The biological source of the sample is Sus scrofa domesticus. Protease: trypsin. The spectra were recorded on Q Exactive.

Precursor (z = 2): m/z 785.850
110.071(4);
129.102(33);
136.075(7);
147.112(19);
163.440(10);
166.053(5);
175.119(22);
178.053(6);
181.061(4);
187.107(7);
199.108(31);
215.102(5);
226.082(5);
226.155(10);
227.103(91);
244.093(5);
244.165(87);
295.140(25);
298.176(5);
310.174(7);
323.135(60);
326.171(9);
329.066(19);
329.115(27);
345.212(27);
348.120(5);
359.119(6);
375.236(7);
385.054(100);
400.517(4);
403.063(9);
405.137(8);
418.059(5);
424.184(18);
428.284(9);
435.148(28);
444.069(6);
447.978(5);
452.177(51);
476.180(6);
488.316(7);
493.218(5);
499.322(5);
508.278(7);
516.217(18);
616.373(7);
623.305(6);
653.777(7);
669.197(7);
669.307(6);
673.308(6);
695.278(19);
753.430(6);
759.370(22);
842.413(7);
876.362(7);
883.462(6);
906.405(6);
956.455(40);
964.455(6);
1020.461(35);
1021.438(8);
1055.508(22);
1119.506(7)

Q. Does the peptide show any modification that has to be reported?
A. Yes. Modification(s): cyclisation to pyroglutamate on the N-terminus and oxidation on M7.

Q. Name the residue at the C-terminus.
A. Lysine, written K.

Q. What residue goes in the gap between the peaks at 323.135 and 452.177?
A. For a gap of 129.042, the match is glutamate (E), with residue mass 129.043.

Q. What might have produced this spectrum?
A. [Gln->pyro-Glu]-QNPEVNM[Oxidation]GGHYTPK [confident, 99%]

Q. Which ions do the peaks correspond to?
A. y1 = 147.112; y2 = 244.165; y3 = 345.212; y4 = 508.278; y7 = 759.370; y8 = 906.405; y9 = 1020.461; y10 = 1119.506; y12(2+) = 673.308; b2 = 226.082; b3 = 323.135; b4 = 452.177; y1-H2O = 129.102; y2-H2O = 226.155; y8-CH4SO = 842.413; y9-CH4SO = 956.455; b4-NH3 = 435.148; a3 = 295.140; a4 = 424.184; internal-PEV = 326.171; imm(H) = 110.071; imm(Y) = 136.075

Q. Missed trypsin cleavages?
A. No, none.

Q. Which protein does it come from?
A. Beta-1,4-galactosyltransferase (A0A8D1QSG9), residues 160 to 173 (not unique: other genes encoding it, 4).